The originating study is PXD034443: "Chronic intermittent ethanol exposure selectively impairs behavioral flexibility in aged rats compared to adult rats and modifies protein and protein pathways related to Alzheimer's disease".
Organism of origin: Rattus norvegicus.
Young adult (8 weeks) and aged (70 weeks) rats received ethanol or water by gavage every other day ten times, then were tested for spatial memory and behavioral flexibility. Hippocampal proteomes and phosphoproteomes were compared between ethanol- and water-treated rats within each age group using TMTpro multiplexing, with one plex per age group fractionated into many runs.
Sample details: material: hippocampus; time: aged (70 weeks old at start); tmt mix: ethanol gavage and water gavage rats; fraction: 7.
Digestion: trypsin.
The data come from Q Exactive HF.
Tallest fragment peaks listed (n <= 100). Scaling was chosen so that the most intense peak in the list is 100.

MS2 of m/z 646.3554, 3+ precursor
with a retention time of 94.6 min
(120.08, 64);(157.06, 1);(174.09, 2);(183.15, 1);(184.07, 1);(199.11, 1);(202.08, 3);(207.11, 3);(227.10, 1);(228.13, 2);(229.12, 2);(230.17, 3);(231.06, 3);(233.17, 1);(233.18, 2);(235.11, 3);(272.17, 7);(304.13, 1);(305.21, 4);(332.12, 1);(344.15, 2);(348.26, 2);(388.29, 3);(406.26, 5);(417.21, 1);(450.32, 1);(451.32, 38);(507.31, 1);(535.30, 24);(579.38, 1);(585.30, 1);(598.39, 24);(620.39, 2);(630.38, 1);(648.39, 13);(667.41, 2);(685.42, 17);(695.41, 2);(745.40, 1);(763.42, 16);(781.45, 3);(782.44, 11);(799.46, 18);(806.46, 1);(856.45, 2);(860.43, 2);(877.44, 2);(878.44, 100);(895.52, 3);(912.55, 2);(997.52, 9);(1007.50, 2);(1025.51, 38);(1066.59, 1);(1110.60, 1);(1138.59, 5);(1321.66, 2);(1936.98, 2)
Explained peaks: 120.08 is F immonium | 174.09 is internal NS-28 | 184.07 is internal NS-18 | 202.08 is internal NS | 207.11 is internal SF-28 | 228.13 is internal LN | 229.12 is internal ID | 231.06 is internal DD | 235.11 is internal SF | 305.21 is whole tag | 344.15 is internal IDD | 406.26 is b1 | 451.32 is y1 | 507.31 is a2 | 535.30 is b2 | 598.39 is y2 | 620.39 is a3 | 630.38 is b3-18 | 648.39 is b3 | 667.41 is y3-18 | 685.42 is y3 | 745.40 is b4-18 | 763.42 is b4 | 781.45 is y4-18 | 782.44 is y4-17 | 799.46 is y4 | 860.43 is b5-18 | 878.44 is b5 | 895.52 is y5-17 | 912.55 is y5 | 997.52 is a6 | 1007.50 is b6-18 | 1025.51 is b6 | 1110.60 is a7 | 1138.59 is b7 | 1321.66 is b9-18
Peptide matches:
#1 [+304.2071]-TEIDDFLNSFK[+304.2071], probability 99%
Molecular formula: C76[13C]14H139N15[15N]4O27
Mass error: +0.2 ppm
Explained intensity: 91%
Bonds covered: 10 of 10
Source protein: Vacuolar protein sorting-associated protein 37A (Vps37a, A6JPV3)
Protein's organism: Rattus norvegicus
Order not fixed by the main ion series: none